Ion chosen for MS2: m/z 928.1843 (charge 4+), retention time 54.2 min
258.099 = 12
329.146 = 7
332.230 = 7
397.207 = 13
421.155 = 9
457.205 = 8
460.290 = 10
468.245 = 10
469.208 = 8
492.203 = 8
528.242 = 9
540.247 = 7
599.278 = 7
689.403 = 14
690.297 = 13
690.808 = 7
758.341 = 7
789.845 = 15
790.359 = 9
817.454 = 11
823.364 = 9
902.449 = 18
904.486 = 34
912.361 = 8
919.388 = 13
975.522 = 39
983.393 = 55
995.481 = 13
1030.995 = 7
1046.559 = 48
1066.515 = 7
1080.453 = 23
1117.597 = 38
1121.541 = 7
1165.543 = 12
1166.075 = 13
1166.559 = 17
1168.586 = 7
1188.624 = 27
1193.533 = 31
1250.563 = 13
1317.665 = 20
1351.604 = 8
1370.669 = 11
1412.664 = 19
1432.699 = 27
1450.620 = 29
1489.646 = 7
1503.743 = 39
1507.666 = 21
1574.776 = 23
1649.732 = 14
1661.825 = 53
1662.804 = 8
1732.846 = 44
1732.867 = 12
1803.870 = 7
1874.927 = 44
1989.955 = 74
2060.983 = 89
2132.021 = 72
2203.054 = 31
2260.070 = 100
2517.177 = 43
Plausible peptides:
1. C(+57.02)PYKDTM(+15.99)APIGEAGAAADAAASAADEAAAASQGTAGAGKK, probability 99%
Mods: carbamidomethylation on C1 and oxidation on M7; Formula: C152H245N45O59S2; Share of listed intensity explained: 88%; Bond coverage: 29 of 39; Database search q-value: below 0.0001; Source protein: Eukaryotic translation initiation factor 3 subunit G (TIF35, A0A8S8ZI07); Residues: 146-185; Precursor neutral mass: 3708.708 Da; Order not shown by the fragments: C1-Y3, K4-M7, G33-A35, G36-A37, G38-K40
Ions assigned: 332.23 = y3; 460.29 = y5; 689.40 = y8; 817.45 = y9; 904.49 = y10; 975.52 = y11; 1046.56 = y12; 1117.60 = y13; 1188.62 = y14; 1317.67 = y15; 1432.70 = y16; 1503.74 = y17; 1574.78 = y18; 1661.83 = y19; 1732.85 = y20; 1803.87 = y21; 902.45 = y21(2+); 1874.93 = y22; 1989.96 = y23; 995.48 = y23(2+); 2060.98 = y24; 1031.00 = y24(2+); 2132.02 = y25; 1066.52 = y25(2+); 2203.05 = y26; 2260.07 = y27; 1166.08 = y28(2+); 2517.18 = y30; 421.16 = b3; 912.36 = b7; 983.39 = b8; 492.20 = b8(2+); 1080.45 = b9; 1193.53 = b10; 1250.56 = b11; 690.30 = b12(2+); 1450.62 = b13; 1507.67 = b14; 789.85 = b15(2+); 1649.73 = b16; 1121.54 = y27-H2O(2+); 1489.65 = b14-H2O; 1165.54 = a10; 329.15 = EAGA internal; 397.21 = PIGE internal; 468.25 = PIGEA internal

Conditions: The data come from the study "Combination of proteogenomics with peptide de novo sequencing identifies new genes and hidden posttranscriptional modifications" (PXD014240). Organism of origin: Sordaria macrospora. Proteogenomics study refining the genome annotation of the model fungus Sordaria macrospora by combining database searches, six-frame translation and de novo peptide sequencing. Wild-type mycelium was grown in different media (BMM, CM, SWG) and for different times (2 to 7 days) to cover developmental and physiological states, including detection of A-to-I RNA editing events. Experimental condition: strain: R19027 (wild type); genotype: wild type; genome: PRJNA391581; material: mycelium; time: 7 days; medium: BMM liquid medium; method: trypsin digestion, pH 8. Proteins were digested with trypsin.